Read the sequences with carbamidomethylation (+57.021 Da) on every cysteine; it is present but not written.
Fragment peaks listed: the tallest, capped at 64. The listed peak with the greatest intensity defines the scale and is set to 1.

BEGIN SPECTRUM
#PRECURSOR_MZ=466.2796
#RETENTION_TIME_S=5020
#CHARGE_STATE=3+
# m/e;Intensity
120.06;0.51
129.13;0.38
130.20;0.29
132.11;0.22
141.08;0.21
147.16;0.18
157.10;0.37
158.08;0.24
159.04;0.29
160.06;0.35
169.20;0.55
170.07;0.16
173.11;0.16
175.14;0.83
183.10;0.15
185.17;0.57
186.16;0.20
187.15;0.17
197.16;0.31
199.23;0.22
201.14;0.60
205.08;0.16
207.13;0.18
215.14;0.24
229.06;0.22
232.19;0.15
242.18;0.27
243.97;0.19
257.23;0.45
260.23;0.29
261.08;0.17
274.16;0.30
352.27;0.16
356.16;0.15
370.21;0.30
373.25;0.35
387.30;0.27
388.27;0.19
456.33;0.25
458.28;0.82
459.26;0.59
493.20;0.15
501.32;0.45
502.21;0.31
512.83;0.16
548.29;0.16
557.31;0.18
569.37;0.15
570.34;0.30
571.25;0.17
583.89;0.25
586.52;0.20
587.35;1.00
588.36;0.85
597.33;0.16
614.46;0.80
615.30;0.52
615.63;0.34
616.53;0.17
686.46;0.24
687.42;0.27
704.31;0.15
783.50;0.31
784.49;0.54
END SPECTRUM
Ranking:
#1 KLQMLPVEAIVR (confident)
Modifications: none
Calculated mass: 1395.8272 Da
Intensity explained: 34%
Bond coverage: 10 of 11
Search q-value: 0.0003
Protein: phosphoribosylaminoimidazolesuccinocarboxamide synthase (AB1Y20_008033, A0AB34ITM0)
Protein positions: 111-122
Observed mass: 1395.817 Da
Residues the ladder does not order: K1-L2
Labelled peaks: 157.10 is y1-H2O | 175.14 is y1 | 242.18 is b2 | 274.16 is y2 | 352.27 is b3-H2O | 356.16 is b6^2+ | 370.21 is b3 | 387.30 is y3 | 458.28 is y4 | 501.32 is b4 | 569.37 is y5-H2O or y10-H2O^2+ | 570.34 is y5-NH3 | 587.35 is y5 | 597.33 is b5-NH3 | 614.46 is b5 | 686.46 is y6 | 783.50 is y7

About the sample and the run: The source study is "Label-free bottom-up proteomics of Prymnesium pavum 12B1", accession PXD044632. Material from Prymnesium parvum was analysed. The digesting enzyme was trypsin. Peptides were fragmented with HCD and the spectra were recorded on Orbitrap Fusion. Expect fragment mass errors of up to 0.5 m/z.